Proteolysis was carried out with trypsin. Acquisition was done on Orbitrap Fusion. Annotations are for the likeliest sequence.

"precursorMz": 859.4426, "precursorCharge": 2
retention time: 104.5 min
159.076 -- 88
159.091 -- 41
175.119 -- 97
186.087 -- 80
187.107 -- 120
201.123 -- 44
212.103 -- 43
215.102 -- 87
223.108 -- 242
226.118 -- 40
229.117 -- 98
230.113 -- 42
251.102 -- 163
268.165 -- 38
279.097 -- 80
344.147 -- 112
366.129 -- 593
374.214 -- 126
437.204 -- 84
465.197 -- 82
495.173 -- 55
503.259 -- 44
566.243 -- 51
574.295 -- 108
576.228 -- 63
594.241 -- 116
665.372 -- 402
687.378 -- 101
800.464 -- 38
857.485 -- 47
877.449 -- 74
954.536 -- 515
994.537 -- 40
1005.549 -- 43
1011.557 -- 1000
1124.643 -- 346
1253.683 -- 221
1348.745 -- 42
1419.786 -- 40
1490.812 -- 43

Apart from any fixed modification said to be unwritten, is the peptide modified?
No, none to report.

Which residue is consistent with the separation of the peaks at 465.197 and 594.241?
The difference is 129.044, which corresponds to glutamate (E), residue mass 129.043.

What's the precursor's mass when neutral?
Multiplying (m/z − 1.00728) by 2 gives a neutral mass of 1716.871 Da.

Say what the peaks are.
175.119 y1
187.107 int. DV-CO
201.123 int. VE-CO
212.103 int. GPG
215.102 int. DV
223.108 a2
229.117 int. VE
251.102 b2
268.165 int. IGP
279.097 int. YD
344.147 int. DVE
366.129 b3
374.214 y4
437.204 a4
465.197 b4
503.259 y5
566.243 a5
574.295 y6
576.228 b5-H2O
594.241 b5
687.378 y7
800.464 y8
857.485 y9
954.536 y10
994.537 y11-NH3
1011.557 y11
1124.643 y12
1253.683 y13

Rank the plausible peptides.
SYDVEIGPGLIAEAGAR
How sure: 99%
Probably co-isolated: SAANADELGAALAAAATVKPDPAPGPAR, charge 3, m/z 858.45; its peaks: b2 159.076, b3 230.113, y7 665.372, y9 877.449, y10 1005.549